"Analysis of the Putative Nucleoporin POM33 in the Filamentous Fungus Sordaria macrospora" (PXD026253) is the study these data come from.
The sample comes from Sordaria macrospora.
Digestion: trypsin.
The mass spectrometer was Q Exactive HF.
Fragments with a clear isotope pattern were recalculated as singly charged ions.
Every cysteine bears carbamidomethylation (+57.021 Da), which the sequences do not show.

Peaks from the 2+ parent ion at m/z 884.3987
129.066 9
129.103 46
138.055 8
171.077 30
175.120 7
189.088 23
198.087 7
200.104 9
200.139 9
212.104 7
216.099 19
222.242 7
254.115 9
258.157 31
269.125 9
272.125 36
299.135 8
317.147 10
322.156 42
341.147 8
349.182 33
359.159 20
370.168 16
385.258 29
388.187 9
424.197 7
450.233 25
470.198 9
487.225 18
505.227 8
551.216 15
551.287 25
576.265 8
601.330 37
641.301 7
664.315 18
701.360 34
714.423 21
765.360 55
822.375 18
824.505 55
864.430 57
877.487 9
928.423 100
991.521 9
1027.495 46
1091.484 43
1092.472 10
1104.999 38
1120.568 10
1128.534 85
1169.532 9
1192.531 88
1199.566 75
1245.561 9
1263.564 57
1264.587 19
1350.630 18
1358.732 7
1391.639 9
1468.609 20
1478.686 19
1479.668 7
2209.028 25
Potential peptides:
1. STTSQATYYTINDM[Oxidation]R (prob. 0.99)
Share of listed intensity explained: 64%; Bond coverage: 11 of 14; Protein: Uncharacterized protein (SMACR_06085, A0A8S8ZPP3); Position in protein: 473-487; Protein's organism: Sordaria macrospora; Neutral mass: 1766.783 Da
Peak labels:
175.120 → y1
322.156 → y2
664.315 → y5
765.360 → y6
928.423 → y7
1091.484 → y8
1192.531 → y9
1263.564 → y10
1391.639 → y11
1478.686 → y12
189.088 → b2
505.227 → b5
576.265 → b6
258.157 → y2-CH4SO
487.225 → y4-CH4SO
701.360 → y6-CH4SO
864.430 → y7-CH4SO
1027.495 → y8-CH4SO
1128.534 → y9-CH4SO
1245.561 → y10-H2O
171.077 → b2-H2O
272.125 → b3-H2O
359.159 → b4-H2O
822.375 → b8-H2O
1199.566 → b11-H2O
198.087 → int(SQ-H2O)
200.104 → int(QA)
216.099 → int(SQ)
299.135 → int(TSQ-H2O)
317.147 → int(TSQ)
388.187 → int(TSQA)